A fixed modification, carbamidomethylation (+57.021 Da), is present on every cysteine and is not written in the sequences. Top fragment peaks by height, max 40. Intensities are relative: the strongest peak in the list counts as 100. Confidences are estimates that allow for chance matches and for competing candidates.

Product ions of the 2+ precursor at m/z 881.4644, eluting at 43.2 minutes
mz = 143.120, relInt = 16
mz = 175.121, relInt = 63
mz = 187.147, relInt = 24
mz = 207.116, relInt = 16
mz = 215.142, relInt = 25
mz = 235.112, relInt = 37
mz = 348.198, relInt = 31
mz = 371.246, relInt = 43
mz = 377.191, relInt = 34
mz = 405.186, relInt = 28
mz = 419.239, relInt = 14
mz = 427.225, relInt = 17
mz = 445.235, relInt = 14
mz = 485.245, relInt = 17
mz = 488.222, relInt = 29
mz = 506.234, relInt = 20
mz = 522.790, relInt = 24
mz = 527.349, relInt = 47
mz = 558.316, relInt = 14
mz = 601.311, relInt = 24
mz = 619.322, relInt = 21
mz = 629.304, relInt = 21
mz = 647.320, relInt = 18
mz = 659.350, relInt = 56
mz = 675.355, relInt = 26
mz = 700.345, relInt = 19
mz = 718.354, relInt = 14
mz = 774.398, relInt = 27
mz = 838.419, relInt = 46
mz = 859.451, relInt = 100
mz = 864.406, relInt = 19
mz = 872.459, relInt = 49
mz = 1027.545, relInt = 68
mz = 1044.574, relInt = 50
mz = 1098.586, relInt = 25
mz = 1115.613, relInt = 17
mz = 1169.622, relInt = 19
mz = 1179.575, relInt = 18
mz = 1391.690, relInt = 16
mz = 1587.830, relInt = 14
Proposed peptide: TLTEMAAPSGFERPVR
Estimated probability: 90%
Runners-up: none
Modifications: none; Monoisotopic mass: 1760.8880 Da; Explained intensity: 57%
Fragment matches: 175.121 y1; 371.246 y3; 527.349 y4; 1044.574 y9; 522.790 y9++; 1115.613 y10; 659.350 y12++; 774.398 y14++; 215.142 b2; 445.235 b4; 647.320 b6; 718.354 b7; 1391.690 b13; 1027.545 y9-NH3; 1098.586 y10-NH3; 1169.622 y11-NH3; 427.225 b4-H2O; 629.304 b6-H2O; 700.345 b7-H2O; 187.147 a2; 619.322 a6; 872.459 precursor-H2O++

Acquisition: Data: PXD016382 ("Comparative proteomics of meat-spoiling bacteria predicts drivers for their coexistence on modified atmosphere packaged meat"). The sample: material: bacterial cells; medium: meat simulation medium; time: exponential growth phase. Digestion of the proteins employed trypsin. Spectra from Q Exactive HF-X, fragmentation method HCD.